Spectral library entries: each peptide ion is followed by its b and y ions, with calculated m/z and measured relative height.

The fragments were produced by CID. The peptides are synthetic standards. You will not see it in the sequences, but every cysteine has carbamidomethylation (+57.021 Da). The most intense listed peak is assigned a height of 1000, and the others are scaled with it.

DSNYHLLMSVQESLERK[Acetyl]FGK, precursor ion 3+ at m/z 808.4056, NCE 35
```
317.109	30 (b3)
339.208	30 (y5++)
351.203	30 (y3)
480.173	40 (b4)
503.788	50 (y8++)
521.308	20 (y4)
531.240	10 (b9++)
568.309	10 (y9++)
617.231	130 (b5)
632.338	40 (y10++)
644.803	10 (b11++)
677.409	60 (y5)
681.872	40 (y11++)
709.324	20 (b12++)
725.388	170 (y12++)
730.315	210 (b6)
752.840	30 (b13++)
790.909	290 (y13++)
843.400	90 (b7)
847.451	770 (y14++)
903.993	840 (y15++)
919.536	40 (y7)
951.954	20 (b16++)
972.522	1000 (y16++)
974.440	80 (b8)
1006.568	70 (y8)
1037.007	110 (b17++)
1054.054	240 (y17++)
1061.472	30 (b9)
1111.075	140 (y18++)
1135.611	60 (y9)
1139.052	130 (b19++)
1160.541	20 (b10)
1263.669	30 (y10)
1288.599	10 (b11)
1417.642	20 (b12)
1449.770	10 (y12)
```

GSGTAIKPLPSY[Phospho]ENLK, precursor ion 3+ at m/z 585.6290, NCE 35
```
260.197	10 (y2)
303.130	80 (b4)
356.703	30 (b8++)
374.167	100 (b5)
413.245	40 (b9++)
417.176	10 (y6++)
461.771	30 (b10++)
465.702	1000 (y7++)
487.251	80 (b6)
503.282	10 (y4)
505.287	30 (b11++)
522.244	30 (y8++)
570.770	110 (y9++)
615.346	20 (b7)
626.802	30 (b12++)
634.818	390 (y10++)
691.324	590 (b13++)
691.360	430 (y11++)
712.399	20 (b8)
726.879	480 (y12++)
746.312	40 (y5)
748.345	20 (b14++)
777.402	180 (y13++)
805.913	530 (y14++)
825.483	220 (b9)
833.344	60 (y6)
930.397	190 (y7)
1140.534	10 (y9)
```

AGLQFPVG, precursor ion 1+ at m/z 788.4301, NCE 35
```
242.150	10 (b3)
272.160	50 (y3)
370.208	30 (b4)
419.229	220 (y4)
517.277	1000 (b5)
547.287	40 (y5)
614.330	70 (b6)
660.372	20 (y6)
713.398	360 (b7)
```

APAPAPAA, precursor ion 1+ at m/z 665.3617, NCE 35
```
240.134	70 (b3)
258.145	420 (y3)
329.182	180 (y4)
337.187	180 (b4)
408.224	330 (b5)
426.235	60 (y5)
497.272	310 (y6)
505.277	50 (b6)
576.314	1000 (b7)
594.325	110 (y7)
```

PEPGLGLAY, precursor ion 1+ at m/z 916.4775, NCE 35
```
494.261	30 (b5)
551.282	20 (b6)
664.366	140 (b7)
690.382	1000 (y7)
735.404	230 (b8)
```

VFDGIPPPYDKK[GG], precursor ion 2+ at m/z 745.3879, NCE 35
```
261.156	30 (y1)
362.171	40 (b3)
389.251	30 (y2)
419.193	40 (b4)
479.753	80 (y7++)
504.278	170 (y3)
532.277	230 (b5)
622.320	10 (y10++)
629.329	20 (b6)
667.341	20 (y4)
861.446	30 (y6)
958.499	1000 (y7)
1101.525	20 (b10)
1128.605	10 (y9)
1229.620	20 (b11)
```

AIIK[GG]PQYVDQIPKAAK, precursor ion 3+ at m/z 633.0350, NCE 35
```
185.128	20 (b2)
270.679	30 (b4++)
298.213	20 (b3)
378.242	20 (y7++)
417.282	10 (y4)
435.756	20 (y8++)
464.766	30 (b7++)
485.290	40 (y9++)
514.335	110 (y5)
540.350	140 (b4)
566.822	60 (y10++)
571.814	1000 (b9++)
627.419	30 (y6)
679.377	490 (y12++)
692.385	10 (b11++)
740.912	10 (b12++)
755.477	40 (y7)
765.462	30 (b6)
800.446	230 (y13++)
804.959	20 (b13++)
840.478	20 (b14++)
856.988	320 (y14++)
870.504	60 (y8)
875.996	30 (b15++)
928.525	10 (b7)
969.573	10 (y9)
1357.747	20 (y12)
```

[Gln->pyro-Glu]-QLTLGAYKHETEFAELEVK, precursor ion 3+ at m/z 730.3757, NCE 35
```
225.123	20 (b2)
246.181	150 (y2)
326.171	160 (b3)
375.224	30 (y3)
418.232	10 (y7++)
439.255	80 (b4)
482.753	10 (y8++)
488.308	120 (y4)
496.277	290 (b5)
498.269	140 (b9++)
533.277	10 (y9++)
562.790	180 (b10++)
567.314	200 (b6)
613.314	190 (b11++)
617.350	130 (y5)
666.328	200 (y11++)
677.836	150 (b12++)
688.388	240 (y6)
751.370	100 (b13++)
786.888	90 (b14++)
811.907	350 (y13++)
835.456	350 (y7)
847.425	170 (y14++)
851.410	150 (b15++)
858.472	20 (b8)
875.936	1000 (y15++)
907.952	100 (b16++)
932.478	130 (y16++)
964.499	230 (y8)
972.473	440 (b17++)
1022.007	80 (b18++)
1065.546	270 (y9)
1124.573	30 (b10)
1194.589	60 (y10)
1225.621	20 (b11)
1331.648	70 (y11)
1354.664	10 (b12)
```

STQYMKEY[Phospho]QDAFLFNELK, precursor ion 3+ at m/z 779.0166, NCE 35
```
260.197	50 (y2)
317.146	20 (b3)
325.679	20 (y5++)
382.221	20 (y6++)
389.239	50 (y3)
455.755	70 (y7++)
480.209	60 (b4)
491.274	20 (y8++)
503.282	210 (y4)
548.787	20 (y9++)
556.212	50 (b8++)
611.249	130 (b5)
612.817	50 (y10++)
620.241	110 (b9++)
650.351	1000 (y5)
677.755	370 (b10++)
713.273	530 (b11++)
734.331	110 (y11++)
739.344	110 (b6)
763.435	1000 (y6)
786.807	280 (b12++)
798.853	20 (y12++)
843.349	630 (b13++)
862.900	70 (y13++)
868.387	50 (b7)
910.503	740 (y7)
916.884	220 (b14++)
928.420	100 (y14++)
973.905	190 (b15++)
981.540	140 (y8)
1009.952	250 (y15++)
1038.427	230 (b16++)
1073.981	50 (y16++)
1094.969	360 (b17++)
1096.567	320 (y9)
1111.417	80 (b8)
1224.626	50 (y10)
1239.475	50 (b9)
1354.502	30 (b10)
1425.539	80 (b11)
1572.608	10 (b12)
```

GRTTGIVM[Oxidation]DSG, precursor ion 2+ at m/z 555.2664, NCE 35
```
214.130	20 (b2)
278.098	50 (y3)
315.178	30 (b3)
416.225	80 (b4)
425.134	280 (y4)
473.247	30 (b5)
474.234	170 (b9++)
517.750	1000 (b10++)
524.202	580 (y5)
586.331	540 (b6)
637.286	20 (y6)
685.399	470 (b7)
694.308	40 (y7)
795.355	30 (y8)
832.435	280 (b8)
896.403	30 (y9)
947.461	80 (b9)
```

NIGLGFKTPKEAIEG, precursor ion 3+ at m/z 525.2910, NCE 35
```
205.082	55 (y2)
228.134	178 (b2)
285.156	41 (b3)
365.716	27 (b7++)
398.240	55 (b4)
416.240	41 (b8++)
486.772	27 (y9++)
560.306	14 (y10++)
588.817	192 (y11++)
602.330	27 (b6)
628.854	82 (b12++)
645.359	27 (y12++)
646.341	27 (y6)
673.869	1000 (y13++)
685.396	712 (b13++)
730.425	27 (b7)
743.393	27 (y7)
749.917	589 (b14++)
972.536	27 (y9)
```